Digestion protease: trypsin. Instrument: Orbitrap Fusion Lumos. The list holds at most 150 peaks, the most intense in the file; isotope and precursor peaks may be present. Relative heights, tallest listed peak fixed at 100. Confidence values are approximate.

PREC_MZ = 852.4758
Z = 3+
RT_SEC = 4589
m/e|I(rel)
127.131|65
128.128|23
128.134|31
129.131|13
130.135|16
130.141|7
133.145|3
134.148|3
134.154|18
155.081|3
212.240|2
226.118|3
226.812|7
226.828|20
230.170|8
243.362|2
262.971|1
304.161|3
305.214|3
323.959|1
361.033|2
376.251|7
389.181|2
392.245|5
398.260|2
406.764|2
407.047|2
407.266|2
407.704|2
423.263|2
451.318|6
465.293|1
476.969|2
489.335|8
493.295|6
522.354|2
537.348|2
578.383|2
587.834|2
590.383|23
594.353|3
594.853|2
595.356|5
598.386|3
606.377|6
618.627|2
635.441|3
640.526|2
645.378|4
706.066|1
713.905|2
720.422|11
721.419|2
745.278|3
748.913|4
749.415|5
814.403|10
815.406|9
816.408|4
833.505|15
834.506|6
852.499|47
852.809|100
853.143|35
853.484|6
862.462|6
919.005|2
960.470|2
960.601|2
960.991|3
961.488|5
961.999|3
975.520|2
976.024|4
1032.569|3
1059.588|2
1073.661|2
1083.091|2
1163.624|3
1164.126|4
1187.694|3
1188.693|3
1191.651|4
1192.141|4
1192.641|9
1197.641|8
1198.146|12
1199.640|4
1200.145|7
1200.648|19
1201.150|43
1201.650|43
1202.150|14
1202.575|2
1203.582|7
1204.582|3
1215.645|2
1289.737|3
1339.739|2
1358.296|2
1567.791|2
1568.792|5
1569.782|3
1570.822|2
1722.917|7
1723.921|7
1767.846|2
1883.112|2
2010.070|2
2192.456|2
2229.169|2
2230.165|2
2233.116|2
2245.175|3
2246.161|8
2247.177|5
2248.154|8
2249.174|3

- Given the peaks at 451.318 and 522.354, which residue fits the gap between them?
  Peak-to-peak difference 71.036; matches alanine (A), residue mass 71.037.

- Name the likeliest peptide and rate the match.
  [+304.2071]-STLNLPETGFPMRGDLAK[+304.2071] - near certain

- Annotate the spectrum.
  127.131 reporter ion; 128.128 reporter ion; 128.134 reporter ion; 129.131 reporter ion; 130.135 reporter ion; 130.141 reporter ion; 133.145 reporter ion; 134.148 reporter ion; 134.154 reporter ion; 305.214 whole tag; 392.245 b1; 451.318 y1; 465.293 a2; 493.295 b2; 522.354 y2; 578.383 a3; 587.834 y8-NH3^2; 606.377 b3; 635.441 y3; 720.422 b4; 721.419 b4 iso1; 748.913 y11^2; 749.415 y11^2 iso1; 833.505 b5; 834.506 b5 iso1; 960.991 b15^2; 961.488 b15^2 iso1; 975.520 y15^2; 976.024 y15^2 iso1; 1059.588 b7; 1199.640 b9-H2O; 1200.648 b9-NH3; 1722.917 y13; 1723.921 y13 iso1

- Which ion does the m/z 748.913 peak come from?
  m/z 748.913 is labelled y11^2, which refers to the last 11 residues (TGFPMRGDLAK), charge 2+.

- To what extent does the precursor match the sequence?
  The calculated m/z comes out at 852.4764, for an error of -0.7 ppm.